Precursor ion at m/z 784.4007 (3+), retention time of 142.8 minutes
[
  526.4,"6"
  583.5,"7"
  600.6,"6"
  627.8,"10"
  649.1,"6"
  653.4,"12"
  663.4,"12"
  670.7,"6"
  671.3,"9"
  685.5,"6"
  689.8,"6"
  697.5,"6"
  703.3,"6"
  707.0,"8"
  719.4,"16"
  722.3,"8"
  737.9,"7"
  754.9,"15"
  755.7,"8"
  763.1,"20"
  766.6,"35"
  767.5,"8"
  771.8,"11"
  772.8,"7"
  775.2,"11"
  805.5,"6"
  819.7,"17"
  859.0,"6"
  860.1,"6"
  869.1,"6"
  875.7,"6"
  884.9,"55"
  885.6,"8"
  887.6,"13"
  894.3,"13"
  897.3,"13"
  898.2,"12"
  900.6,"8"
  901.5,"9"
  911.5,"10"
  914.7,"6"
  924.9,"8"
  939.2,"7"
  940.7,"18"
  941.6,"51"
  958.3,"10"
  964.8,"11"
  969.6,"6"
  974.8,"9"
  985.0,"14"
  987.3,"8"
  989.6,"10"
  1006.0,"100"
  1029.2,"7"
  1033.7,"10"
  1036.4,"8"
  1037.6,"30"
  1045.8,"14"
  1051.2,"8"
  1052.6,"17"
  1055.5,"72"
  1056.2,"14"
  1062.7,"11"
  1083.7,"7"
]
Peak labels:
m/z 719.4: y11(2+)
m/z 754.9: y12(2+) +A
m/z 819.7: y13(2+) +E
m/z 884.9: y14(2+) +M
m/z 941.6: y15(2+) +I
m/z 1006.0: y16(2+) +E
m/z 1055.5: y17(2+) +V
m/z 583.5: b6
Rank 1: AGIVEIMEAIC[+57.0215]YLQEHPEIK[+8.0142], high, 90%
Chemical formula: C98[13C]6H167N23[15N]2O32S2; Theoretical neutral mass: 2350.1792 Da; Precursor error: +0.4 ppm; Explained intensity: 37%; Protein match: Peptidase T (pepT, A6QF52); Residues: 143-162; Species: Staphylococcus aureus

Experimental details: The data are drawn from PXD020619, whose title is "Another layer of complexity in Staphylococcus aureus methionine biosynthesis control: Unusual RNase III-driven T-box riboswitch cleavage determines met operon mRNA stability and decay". The sample was taken from Staphylococcus aureus subsp. aureus str. Newman. The proteins were cleaved with trypsin. Fragment ions were generated by CID. MS2 resolution: low (0.5 m/z tolerance).